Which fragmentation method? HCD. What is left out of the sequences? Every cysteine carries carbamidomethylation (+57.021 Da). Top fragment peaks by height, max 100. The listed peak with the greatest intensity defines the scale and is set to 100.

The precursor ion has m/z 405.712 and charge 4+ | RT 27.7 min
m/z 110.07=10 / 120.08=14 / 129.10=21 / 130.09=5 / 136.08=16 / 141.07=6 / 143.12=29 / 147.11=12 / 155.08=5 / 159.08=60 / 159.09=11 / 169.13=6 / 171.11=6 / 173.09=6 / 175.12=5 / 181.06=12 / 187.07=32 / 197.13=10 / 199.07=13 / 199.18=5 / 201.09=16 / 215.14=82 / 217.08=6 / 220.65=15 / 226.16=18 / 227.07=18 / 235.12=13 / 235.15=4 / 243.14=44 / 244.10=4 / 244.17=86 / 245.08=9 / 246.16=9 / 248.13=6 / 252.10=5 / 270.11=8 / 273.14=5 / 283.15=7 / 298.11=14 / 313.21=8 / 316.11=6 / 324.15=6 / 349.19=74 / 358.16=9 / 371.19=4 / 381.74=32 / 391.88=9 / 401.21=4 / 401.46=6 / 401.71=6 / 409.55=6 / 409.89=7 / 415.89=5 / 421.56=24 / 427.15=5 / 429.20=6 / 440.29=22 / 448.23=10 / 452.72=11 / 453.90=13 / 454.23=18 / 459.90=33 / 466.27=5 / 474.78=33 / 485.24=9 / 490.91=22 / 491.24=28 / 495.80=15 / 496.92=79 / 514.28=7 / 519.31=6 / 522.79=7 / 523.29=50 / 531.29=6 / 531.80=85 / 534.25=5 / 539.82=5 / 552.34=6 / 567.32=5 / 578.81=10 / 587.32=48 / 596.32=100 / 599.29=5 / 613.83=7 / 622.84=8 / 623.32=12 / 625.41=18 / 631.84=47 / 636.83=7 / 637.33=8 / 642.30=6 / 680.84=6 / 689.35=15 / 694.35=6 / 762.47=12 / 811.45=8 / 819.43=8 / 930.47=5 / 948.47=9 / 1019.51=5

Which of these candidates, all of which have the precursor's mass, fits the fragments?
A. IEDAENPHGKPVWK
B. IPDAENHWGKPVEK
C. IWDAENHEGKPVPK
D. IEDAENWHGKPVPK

D: IEDAENWHGKPVPK. Matched ions (b and y): 11 for A, 1 for B, 6 for C and 18 for D.

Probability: 99%
Labelled peaks:
m/z 110.07: imm(H)
m/z 129.10: y1-H2O
m/z 130.09: y1-NH3
m/z 147.11: y1
m/z 159.08: int(DA-CO)
m/z 159.09: imm(W)
m/z 169.13: int(PV-CO)
m/z 173.09: int(AE-CO)
m/z 187.07: int(DA)
m/z 197.13: int(PV)
m/z 201.09: int(AE)
m/z 215.14: a2
m/z 217.08: int(ED-CO)
m/z 220.65: y4++
m/z 226.16: y2-H2O
m/z 227.07: int(ED-H2O)
m/z 243.14: b2
m/z 244.10: int(EN)
m/z 244.17: y2
m/z 245.08: int(ED)
m/z 298.11: int(EDA-H2O)
m/z 313.21: y6++
m/z 316.11: int(EDA)
m/z 324.15: int(WH)
m/z 358.16: b3
m/z 381.74: y7++
m/z 401.21: precursor-H2O++++
m/z 401.46: precursor-NH3++++
m/z 401.71: precursor-NH3++++ 13C
m/z 421.56: y11+++
m/z 429.20: b4
m/z 440.29: y4
m/z 459.90: y12+++
m/z 474.78: y8++
m/z 523.29: y9-NH3++
m/z 531.80: y9++
m/z 587.32: y10-H2O++
m/z 596.32: y10++
m/z 622.84: y11-H2O++
m/z 623.32: y11-NH3++
m/z 625.41: y6
m/z 631.84: y11++
m/z 680.84: y12-NH3++
m/z 689.35: y12++
m/z 762.47: y7